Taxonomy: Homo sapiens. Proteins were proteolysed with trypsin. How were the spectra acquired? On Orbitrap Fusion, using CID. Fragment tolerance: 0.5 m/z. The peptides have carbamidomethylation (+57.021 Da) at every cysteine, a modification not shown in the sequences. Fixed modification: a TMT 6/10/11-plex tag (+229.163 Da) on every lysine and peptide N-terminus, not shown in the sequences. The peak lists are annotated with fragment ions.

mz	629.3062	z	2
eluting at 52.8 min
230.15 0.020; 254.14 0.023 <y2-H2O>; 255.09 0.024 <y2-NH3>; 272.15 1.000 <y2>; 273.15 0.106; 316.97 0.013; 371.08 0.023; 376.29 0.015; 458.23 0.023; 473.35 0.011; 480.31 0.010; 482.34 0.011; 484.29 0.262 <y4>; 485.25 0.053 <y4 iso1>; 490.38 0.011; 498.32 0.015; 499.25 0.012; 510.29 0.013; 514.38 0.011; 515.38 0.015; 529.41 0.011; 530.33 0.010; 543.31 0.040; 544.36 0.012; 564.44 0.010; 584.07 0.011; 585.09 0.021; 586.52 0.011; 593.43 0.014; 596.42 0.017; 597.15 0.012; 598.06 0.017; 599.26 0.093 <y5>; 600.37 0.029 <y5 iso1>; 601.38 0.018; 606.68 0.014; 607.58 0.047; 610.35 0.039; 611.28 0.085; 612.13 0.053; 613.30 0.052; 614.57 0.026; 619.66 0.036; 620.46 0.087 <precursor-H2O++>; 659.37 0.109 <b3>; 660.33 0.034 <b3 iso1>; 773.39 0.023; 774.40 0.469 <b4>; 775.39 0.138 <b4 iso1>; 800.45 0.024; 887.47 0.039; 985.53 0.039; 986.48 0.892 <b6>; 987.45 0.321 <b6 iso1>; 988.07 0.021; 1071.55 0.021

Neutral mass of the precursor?
The neutral mass is 1256.598 Da, from (m/z − 1.00728) × 2.

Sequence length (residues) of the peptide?
Residue count: 8.

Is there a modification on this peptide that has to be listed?
No modification to report.

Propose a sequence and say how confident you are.
QWDDPDPR
Confidence in the match: probable

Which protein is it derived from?
Fatty acid synthase (FASN, P49327), residues 960 to 967.

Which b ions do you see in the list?
b3, b4 and b6.